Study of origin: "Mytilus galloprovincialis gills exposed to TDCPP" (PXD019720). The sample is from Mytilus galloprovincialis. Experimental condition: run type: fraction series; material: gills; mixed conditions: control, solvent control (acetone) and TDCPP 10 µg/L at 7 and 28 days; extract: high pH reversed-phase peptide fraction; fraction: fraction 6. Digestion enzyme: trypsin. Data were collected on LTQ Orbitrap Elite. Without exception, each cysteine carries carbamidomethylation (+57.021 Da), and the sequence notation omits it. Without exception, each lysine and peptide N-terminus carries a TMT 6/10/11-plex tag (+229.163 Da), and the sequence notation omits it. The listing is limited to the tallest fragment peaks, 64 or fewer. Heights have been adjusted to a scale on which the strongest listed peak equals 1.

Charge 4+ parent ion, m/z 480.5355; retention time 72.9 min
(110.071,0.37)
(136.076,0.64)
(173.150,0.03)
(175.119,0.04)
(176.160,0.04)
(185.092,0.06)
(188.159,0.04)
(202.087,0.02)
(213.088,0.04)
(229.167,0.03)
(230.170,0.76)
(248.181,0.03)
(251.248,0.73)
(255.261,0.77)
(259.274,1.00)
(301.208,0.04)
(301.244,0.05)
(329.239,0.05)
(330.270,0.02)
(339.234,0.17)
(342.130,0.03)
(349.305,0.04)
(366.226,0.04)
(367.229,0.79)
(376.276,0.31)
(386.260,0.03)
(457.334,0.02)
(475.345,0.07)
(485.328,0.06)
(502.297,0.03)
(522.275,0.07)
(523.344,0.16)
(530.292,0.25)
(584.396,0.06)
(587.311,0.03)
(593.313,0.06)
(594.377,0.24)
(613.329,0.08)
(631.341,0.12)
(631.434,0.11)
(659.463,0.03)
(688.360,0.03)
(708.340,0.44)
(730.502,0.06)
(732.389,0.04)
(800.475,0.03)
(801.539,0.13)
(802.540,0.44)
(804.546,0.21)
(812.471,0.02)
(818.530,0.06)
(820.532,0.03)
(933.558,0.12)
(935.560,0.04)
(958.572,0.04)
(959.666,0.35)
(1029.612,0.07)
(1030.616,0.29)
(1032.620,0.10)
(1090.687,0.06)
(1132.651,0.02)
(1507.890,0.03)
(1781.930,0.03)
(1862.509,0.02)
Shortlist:
- HYTTPDELKK, confident, 99%
PTMs: only the fixed ones
Formula: C79[13C]12H146N17[15N]3O24
Monoisotopic mass: 1918.1132 Da
Precursor mass error: -0.2 ppm
Bonds covered: 6 of 9
Matched peaks:
110.071: imm(H)
136.076: imm(Y)
230.170: tag ion
339.234: a1
342.130: internal PDE
367.229: b1
376.276: y1
502.297: a2
530.292: b2
594.377: y6++
613.329: b3-H2O
631.341: b3
732.389: b4
812.471: internal PDELK
1090.687: y5